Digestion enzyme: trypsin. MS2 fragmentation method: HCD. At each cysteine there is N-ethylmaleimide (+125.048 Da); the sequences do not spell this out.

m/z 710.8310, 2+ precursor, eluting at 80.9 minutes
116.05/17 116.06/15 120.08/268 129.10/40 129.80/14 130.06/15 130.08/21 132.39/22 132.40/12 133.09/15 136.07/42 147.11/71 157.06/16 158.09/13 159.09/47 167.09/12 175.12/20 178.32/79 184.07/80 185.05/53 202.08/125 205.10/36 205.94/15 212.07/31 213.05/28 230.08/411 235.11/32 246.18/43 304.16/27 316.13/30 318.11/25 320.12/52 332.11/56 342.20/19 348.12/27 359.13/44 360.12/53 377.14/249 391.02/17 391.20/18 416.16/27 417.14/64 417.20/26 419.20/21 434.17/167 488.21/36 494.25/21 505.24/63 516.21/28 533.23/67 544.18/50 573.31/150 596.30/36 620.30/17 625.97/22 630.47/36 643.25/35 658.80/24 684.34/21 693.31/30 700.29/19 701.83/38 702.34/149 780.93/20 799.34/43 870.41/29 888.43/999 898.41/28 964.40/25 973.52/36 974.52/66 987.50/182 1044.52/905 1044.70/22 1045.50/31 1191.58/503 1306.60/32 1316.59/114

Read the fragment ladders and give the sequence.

For precursor m/z 710.8310 and charge 2+: neutral mass 1419.647 Da.

Series: y; read from: C-terminus; start: water plus a proton (19.018):
y1 147.11: +128.09 = K
y2 246.18: +99.07 = V
y4 573.31: +327.13 = a gap that fits C(+125.05) + V (order open)
y5 702.34: +129.03 = E
y6 888.43: +186.09 = W
y7 987.50: +99.07 = V
y8 1044.52: +57.02 = G
y9 1191.58: +147.06 = F
y10 1306.60: +115.02 = D
Interval from the last y ion to the full peptide (MH+): 114.05 = N

b series, read from the N-terminus, starting from a proton (1.007):
b2 230.08: +229.07 = a gap that fits D + N (order open)
b3 377.14: +147.06 = F
b4 434.17: +57.03 = G
b5 533.23: +99.06 = V

Partial sequence: NDFGVWE[gap 327.13]VK.

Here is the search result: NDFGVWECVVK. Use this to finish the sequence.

Gap 327.13 -> C(nem)V (327.125)
The whole peptide comes to 1419.649 Da, against 1419.647 measured.

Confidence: secure
Ion assignments: y6 888.43, y8 1044.52, y9 1191.58, b2 230.08, immonium F 120.08, b3 377.14, y7 987.50, b4 434.17, y4 573.31, y5 702.34, a2 202.08, y1 147.11, b5 533.23, b4-NH3 417.14, a5 505.24, b3-NH3 360.12, int(DFG) 320.12, int(WEC) 544.18, immonium W 159.09, b3-H2O 359.13, y2 246.18, y1-H2O 129.10, p-H2O 2+ 701.83, y9 2+ 596.30, int(FG) 205.10, int(VWEC) 643.25, y10 1306.60, b2-H2O 212.07, int(WE) 316.13, y6-H2O 870.41, b2-NH3 213.05, b5-NH3 516.21, int(FGV) 304.16, b4-H2O 416.16, y5-H2O 684.34, y7 2+ 494.25, y1-NH3 130.08